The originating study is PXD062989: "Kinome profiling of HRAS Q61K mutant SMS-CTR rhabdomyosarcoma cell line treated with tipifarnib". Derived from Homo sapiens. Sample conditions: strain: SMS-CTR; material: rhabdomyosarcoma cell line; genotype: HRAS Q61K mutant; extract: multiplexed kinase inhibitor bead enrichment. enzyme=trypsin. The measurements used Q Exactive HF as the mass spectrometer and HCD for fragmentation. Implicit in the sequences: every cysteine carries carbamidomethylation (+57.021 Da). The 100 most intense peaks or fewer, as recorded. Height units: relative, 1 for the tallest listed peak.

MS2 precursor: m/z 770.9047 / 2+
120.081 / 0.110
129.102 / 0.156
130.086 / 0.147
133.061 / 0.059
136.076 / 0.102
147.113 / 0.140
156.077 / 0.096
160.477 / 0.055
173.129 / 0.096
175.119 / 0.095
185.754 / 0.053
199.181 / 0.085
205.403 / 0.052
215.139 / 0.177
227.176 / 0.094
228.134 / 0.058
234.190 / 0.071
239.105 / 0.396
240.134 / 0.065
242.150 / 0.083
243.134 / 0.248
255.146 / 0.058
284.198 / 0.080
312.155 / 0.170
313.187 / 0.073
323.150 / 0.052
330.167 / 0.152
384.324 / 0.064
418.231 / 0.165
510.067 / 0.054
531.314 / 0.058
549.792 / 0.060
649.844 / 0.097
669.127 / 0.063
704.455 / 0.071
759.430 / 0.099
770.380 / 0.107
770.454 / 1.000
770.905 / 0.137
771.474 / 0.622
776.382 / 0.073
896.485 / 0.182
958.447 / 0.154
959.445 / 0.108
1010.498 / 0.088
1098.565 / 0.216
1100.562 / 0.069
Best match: LESIAMHDIIAAEK
ID confidence: 0.99
Other possibilities: n/a
Modified residues: none
Elemental formula: C67H113N17O22S
Calculated monoisotopic mass: 1539.7967 Da
Error: -1.2 ppm
Bonds covered: 8 of 13
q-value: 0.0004
Protein match: DNA-dependent protein kinase catalytic subunit (PRKDC, P78527)
Position in protein: 1298-1311
Species: Homo sapiens
Observed mass: 1539.795 Da
Labelled peaks:
243.134: b2
1098.565: y10
896.485: y8
215.139: a2
312.155: b3-H2O
418.231: y4
129.102: y1-H2O
330.167: b3
130.086: y1-NH3
147.113: y1
770.905: precursor^2
759.430: y7
649.844: y12^2
227.176: int. II
1010.498: b9
199.181: int. II-CO
531.314: y5